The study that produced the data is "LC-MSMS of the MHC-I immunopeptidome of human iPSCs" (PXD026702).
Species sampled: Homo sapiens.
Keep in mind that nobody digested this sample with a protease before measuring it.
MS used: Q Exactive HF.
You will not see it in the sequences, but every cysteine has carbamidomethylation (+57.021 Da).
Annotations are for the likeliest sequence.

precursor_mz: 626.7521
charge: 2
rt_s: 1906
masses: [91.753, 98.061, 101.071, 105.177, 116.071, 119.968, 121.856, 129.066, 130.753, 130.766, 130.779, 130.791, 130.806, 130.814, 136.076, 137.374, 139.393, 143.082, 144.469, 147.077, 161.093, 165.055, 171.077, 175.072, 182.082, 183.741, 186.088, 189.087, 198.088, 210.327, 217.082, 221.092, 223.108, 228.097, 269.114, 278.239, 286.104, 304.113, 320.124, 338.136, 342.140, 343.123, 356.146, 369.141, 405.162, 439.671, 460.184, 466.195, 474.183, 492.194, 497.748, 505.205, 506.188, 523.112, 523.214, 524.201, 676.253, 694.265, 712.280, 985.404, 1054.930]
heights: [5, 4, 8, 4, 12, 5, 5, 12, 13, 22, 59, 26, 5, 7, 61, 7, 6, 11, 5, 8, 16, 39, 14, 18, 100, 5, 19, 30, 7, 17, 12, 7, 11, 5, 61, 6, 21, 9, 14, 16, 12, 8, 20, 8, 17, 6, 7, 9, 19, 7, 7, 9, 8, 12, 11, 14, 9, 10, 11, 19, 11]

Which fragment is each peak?
immonium Q 101.071 | immonium Y 136.076 | internal-SS-CO 147.077 | a2 161.093 | b2-H2O 171.077 | internal-SS 175.072 | y1 182.082 | internal-GQ 186.088 | b2 189.087 | internal-TD 217.082 | internal-GY 221.092 | y2 269.114 | b3-H2O 286.104 | b3 304.113 | y3-H2O 338.136 | y3 356.146 | b4 405.162 | y4-H2O 466.195 | b5-H2O 474.183 | b5 492.194 | y5-H2O 523.214 | y5-NH3 524.201 | b7-H2O 694.265 | b7 712.280

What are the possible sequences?
STDTSGYGQSSY, 0.99

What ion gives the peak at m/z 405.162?
The peak at m/z 405.162 is assigned to b4, which represents the first 4 residues (STDT), charge 1+.

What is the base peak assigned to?
The signal at m/z 182.082 corresponds to y1, namely the last residue (Y), charge 1+.